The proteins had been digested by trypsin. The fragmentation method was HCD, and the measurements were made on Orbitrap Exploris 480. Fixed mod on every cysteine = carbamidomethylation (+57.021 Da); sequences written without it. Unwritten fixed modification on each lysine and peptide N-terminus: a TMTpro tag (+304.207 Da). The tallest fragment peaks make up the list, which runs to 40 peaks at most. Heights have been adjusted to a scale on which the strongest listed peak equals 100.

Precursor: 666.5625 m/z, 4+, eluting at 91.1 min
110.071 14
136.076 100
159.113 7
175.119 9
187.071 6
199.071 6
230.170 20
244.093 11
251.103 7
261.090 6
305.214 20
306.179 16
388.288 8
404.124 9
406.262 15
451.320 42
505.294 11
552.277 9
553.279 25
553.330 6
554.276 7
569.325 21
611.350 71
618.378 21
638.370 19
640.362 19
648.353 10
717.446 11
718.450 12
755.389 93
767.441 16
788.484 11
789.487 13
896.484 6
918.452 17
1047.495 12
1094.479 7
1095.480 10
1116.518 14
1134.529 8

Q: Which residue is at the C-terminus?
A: That is lysine (K).

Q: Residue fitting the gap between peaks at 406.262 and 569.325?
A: Observed 163.063, residue mass 163.063, matched to tyrosine (Y).

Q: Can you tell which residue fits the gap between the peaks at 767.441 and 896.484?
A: Gap: 129.043 | Match: glutamate (E) | Residue mass: 129.043

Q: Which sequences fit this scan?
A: TYADYESVNECMEGVCK
Match confidence: almost certain, 99%

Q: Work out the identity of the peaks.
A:
Imm-Y	136.076
int(AD)	187.071
int(NE)	244.093
int(ME)	261.090
cleaved tag	305.214
y2++	306.179
int(NEC)	404.124
b1+	406.262
y1+	451.320
b2+	569.325
y2+	611.350
b3+	640.362
b4+	755.389
y4+	767.441
y5+	896.484
b5+	918.452
b6+	1047.495
b7-H2O+	1116.518
b7+	1134.529

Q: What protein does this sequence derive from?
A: Enhancer of rudimentary homolog (ERH, P84090), residues 18 to 34.